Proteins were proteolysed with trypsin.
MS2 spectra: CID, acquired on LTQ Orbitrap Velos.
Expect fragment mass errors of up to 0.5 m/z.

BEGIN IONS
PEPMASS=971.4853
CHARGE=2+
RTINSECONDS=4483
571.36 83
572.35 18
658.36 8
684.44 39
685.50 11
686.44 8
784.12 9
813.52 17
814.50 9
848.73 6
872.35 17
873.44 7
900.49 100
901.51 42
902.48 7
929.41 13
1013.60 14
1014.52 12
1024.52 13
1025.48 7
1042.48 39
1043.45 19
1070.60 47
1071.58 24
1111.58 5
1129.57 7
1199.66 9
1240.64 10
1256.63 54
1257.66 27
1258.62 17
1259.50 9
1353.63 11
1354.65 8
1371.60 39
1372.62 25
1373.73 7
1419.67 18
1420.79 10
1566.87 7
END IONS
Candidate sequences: no confident match
Neutral mass: 1940.956 Da